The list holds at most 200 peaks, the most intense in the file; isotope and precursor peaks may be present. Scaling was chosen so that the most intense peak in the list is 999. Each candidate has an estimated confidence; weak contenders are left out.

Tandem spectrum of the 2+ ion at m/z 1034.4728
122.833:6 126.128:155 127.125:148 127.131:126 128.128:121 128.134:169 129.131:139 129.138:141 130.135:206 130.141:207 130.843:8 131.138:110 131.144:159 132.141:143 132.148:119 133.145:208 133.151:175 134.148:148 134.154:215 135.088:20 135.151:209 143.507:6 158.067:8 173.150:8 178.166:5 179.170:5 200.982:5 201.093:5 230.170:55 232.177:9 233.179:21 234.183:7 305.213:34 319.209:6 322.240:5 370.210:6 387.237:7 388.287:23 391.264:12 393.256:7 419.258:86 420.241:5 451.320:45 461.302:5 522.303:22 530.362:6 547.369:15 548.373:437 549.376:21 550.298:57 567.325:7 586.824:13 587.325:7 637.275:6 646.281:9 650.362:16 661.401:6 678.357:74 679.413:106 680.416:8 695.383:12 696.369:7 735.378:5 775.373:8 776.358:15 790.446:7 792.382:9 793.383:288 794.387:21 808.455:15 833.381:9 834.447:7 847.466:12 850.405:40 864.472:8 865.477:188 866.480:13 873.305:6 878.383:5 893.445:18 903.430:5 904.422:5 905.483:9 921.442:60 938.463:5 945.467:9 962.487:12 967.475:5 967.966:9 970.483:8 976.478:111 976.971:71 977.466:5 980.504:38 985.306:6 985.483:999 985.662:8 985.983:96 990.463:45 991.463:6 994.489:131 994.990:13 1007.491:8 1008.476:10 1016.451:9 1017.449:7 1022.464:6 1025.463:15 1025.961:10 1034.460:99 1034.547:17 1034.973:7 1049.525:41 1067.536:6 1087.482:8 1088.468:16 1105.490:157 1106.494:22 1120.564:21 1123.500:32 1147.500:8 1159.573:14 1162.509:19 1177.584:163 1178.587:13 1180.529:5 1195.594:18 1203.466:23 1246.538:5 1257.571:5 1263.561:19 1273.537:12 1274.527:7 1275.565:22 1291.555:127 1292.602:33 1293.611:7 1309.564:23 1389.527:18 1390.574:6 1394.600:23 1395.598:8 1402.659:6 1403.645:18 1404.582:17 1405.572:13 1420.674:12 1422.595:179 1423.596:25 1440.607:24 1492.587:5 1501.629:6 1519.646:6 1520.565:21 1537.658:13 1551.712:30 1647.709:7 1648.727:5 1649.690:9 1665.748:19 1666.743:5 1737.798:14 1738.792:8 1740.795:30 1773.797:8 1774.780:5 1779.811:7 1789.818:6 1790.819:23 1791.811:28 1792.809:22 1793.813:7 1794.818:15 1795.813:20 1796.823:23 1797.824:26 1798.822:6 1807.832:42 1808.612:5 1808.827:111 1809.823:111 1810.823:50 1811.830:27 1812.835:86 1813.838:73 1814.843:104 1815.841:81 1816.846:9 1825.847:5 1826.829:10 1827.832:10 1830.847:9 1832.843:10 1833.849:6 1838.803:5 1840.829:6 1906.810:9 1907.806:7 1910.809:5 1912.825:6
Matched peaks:
- 451.32: y1
- 548.37: y2
- 679.41: y3
- 808.46: y4
- 865.48: y5
- 980.50: y6
- 1147.50: y7
- 1275.57: y9
- 1649.69: y12
- 419.26: b1
- 550.30: b2
- 678.36: b3
- 793.38: b4
- 850.41: b5
- 921.44: b6
- 1203.47: b8
- 1389.53: b10
- 1520.57: b11
- 530.36: y2-H2O
- 661.40: y3-H2O
- 790.45: y4-H2O
- 847.47: y5-H2O
- 962.49: y6-H2O
- 1049.53: y7-H3PO4
- 1120.56: y8-H3PO4
- 1177.58: y9-H3PO4
- 1292.60: y10-H3PO4
- 1420.67: y11-H3PO4
- 1501.63: y11-NH3
- 1551.71: y12-H3PO4
- 775.37: b4-H2O
- 776.36: b4-NH3
- 833.38: b5-NH3
- 903.43: b6-H2O
- 904.42: b6-NH3
- 990.46: b7-H3PO4
- 1105.49: b8-H3PO4
- 1162.51: b9-H3PO4
- 1291.56: b10-H3PO4
- 1422.60: b11-H3PO4
- 1519.65: b12-H3PO4
- 391.26: a1
- 522.30: a2
- 650.36: a3
- 893.45: a6
- 985.48: precursor-H3PO4++
- 1025.46: precursor-H2O++
- 305.21: tag ion
- 126.13: reporter ion
- 127.13: reporter ion
- 127.13: reporter ion
- 128.13: reporter ion
- 128.13: reporter ion
- 129.13: reporter ion
- 129.14: reporter ion
- 130.14: reporter ion
- 130.14: reporter ion
- 131.14: reporter ion
- 131.14: reporter ion
- 132.14: reporter ion
- 132.15: reporter ion
- 133.15: reporter ion
- 133.15: reporter ion
- 134.15: reporter ion
- 134.15: reporter ion
- 135.15: reporter ion
- 549.38: y2 M+1
- 680.42: y3 M+1
- 794.39: b4 M+1
- 866.48: y5 M+1
- 985.98: precursor-H3PO4++ M+1
- 991.46: b7-H3PO4 M+1
- 1025.96: precursor-H2O++ M+1
- 1106.49: b8-H3PO4 M+1
- 1178.59: y9-H3PO4 M+1
- 1293.61: y10-H3PO4 M+1
- 1423.60: b11-H3PO4 M+1
Proposed peptides:
1. (+304.21)-NMQDGAS(+79.97)DGEMPK(+304.21) - 0.99
Modified residues: a TMTpro tag on the N-terminus, phosphorylation on S7 and a TMTpro tag on K13; Chemical formula: C69[13C]14H137N18[15N]4O32PS2; Calculated mass: 2066.9299 Da; Intensity explained: 75%; From protein: Katanin p60 ATPase-containing subunit A-like 1 (KATNAL1, Q9BW62); Taxon: Homo sapiens

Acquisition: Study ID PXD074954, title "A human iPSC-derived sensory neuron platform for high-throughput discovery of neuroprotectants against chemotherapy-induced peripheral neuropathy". Biological source: Homo sapiens. Sample conditions: run type: fraction series; extract: Fe-NTA phosphopeptide enrichment; fraction: 11. Proteins were proteolysed with trypsin. MS/MS on Orbitrap Ascend, fragmentation by HCD.